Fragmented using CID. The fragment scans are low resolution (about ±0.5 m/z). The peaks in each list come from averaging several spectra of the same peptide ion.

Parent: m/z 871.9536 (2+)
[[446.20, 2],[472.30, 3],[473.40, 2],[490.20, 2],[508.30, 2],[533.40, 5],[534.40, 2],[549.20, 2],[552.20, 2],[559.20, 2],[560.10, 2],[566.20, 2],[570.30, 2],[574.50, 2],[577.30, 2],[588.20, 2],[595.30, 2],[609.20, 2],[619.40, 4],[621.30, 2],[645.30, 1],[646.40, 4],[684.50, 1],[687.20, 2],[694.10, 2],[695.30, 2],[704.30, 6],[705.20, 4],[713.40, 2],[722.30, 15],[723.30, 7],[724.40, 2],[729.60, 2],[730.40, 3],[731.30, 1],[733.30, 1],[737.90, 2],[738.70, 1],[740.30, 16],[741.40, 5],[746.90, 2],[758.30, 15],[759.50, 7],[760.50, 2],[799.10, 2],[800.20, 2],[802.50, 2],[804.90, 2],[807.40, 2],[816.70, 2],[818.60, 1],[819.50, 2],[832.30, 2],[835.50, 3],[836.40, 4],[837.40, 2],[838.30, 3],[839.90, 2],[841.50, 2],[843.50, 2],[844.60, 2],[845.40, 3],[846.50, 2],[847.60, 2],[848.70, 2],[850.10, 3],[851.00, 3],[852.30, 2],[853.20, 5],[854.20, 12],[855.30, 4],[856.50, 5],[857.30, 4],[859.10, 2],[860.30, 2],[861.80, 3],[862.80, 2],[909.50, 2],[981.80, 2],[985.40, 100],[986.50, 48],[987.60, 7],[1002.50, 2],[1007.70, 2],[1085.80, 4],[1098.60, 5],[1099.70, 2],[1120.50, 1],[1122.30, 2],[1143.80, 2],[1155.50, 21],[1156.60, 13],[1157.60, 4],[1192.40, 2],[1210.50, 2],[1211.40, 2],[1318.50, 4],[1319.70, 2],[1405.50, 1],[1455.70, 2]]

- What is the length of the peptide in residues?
  Residue count: 15.

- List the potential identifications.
  YSSSYGIPELLSWLK, almost certain

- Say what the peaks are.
  y4 at 533.40; y4 13C at 534.40; b5-H2O at 570.30; b5 at 588.20; y5 at 646.40; b7-H2O at 740.30; b7 at 758.30; y8 at 985.40; y8 13C at 986.50; y9 at 1098.60; y9 13C at 1099.70; y10 at 1155.50; y10 13C at 1156.60; b11 at 1210.50; b11 13C at 1211.40; a13 at 1455.70

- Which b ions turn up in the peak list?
  b5, b7 and b11.

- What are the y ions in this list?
  y4, y5, y8, y9 and y10.

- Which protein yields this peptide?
  Kynurenine/alpha-aminoadipate aminotransferase, mitochondrial (Aadat, Q64602), residues 74 to 88.

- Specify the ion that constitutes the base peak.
  The peak at m/z 985.40 comes from y8, that is, the last 8 residues (PELLSWLK), charge 1+.